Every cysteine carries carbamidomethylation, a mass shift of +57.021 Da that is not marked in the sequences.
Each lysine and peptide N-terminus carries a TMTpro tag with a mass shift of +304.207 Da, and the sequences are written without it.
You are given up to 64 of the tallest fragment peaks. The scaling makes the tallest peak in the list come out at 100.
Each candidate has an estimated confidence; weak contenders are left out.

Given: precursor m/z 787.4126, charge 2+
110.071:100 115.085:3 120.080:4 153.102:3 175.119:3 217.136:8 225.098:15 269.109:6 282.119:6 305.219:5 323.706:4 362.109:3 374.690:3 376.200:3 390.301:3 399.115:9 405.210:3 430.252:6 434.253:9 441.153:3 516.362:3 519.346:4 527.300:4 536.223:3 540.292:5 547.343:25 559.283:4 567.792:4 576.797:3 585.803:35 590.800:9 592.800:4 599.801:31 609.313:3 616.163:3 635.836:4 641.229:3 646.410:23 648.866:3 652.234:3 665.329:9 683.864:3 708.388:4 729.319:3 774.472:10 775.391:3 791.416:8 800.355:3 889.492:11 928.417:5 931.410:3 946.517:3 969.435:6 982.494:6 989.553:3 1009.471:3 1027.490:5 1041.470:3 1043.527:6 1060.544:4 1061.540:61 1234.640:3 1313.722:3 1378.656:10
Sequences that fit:
* EIVQDGDHMII - almost certain
Formula: C62[13C]7H113N15[15N]2O22S; Calculated mass: 1572.8142 Da; Error: -2.3 ppm; From protein: Retinol-binding protein 1 (RBP1, P09455); Position in protein: 42-52; Species: Homo sapiens; Precursor neutral mass: 1572.811 Da; Peptide ends: one end was not made by the enzyme; Residues the ladder does not order: none
Ion assignments:
110.071 100 immonium H
115.085 3 ?
120.080 4 ?
153.102 3 ?
175.119 3 ?
217.136 8 ?
225.098 15 ?
269.109 6 int(HM)
282.119 6 ?
305.219 5 ?
323.706 4 ?
362.109 3 ?
374.690 3 ?
376.200 3 ?
390.301 3 ?
399.115 9 ?
405.210 3 ?
430.252 6 ?
434.253 9 b1
441.153 3 int(GDHM)
516.362 3 ?
519.346 4 a2
527.300 4 ?
536.223 3 ?
540.292 5 ?
547.343 25 b2
559.283 4 ?
567.792 4 ?
576.797 3 ?
585.803 35 ?
590.800 9 b8-H2O²⁺
592.800 4 ?
599.801 31 b8²⁺
609.313 3 ?
616.163 3 ?
635.836 4 ?
641.229 3 ?
646.410 23 b3
648.866 3 ?
652.234 3 ?
665.329 9 b9²⁺
683.864 3 ?
708.388 4 ?
729.319 3 ?
774.472 10 b4
775.391 3 ?
791.416 8 ?
800.355 3 y7
889.492 11 b5
928.417 5 y8
931.410 3 ?
946.517 3 b6
969.435 6 ?
982.494 6 ?
989.553 3 ?
1009.471 3 y9-H2O
1027.490 5 y9
1041.470 3 ?
1043.527 6 b7-H2O
1060.544 4 ?
1061.540 61 b7
1234.640 3 ?
1313.722 3 ?
1378.656 10 ?

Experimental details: Derived from Homo sapiens. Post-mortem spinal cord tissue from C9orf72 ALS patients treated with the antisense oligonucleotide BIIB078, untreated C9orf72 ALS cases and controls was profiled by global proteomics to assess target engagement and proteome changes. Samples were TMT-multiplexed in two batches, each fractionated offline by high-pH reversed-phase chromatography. The proteins were cleaved with trypsin. The spectra come from Orbitrap Astral, and fragmentation was by HCD.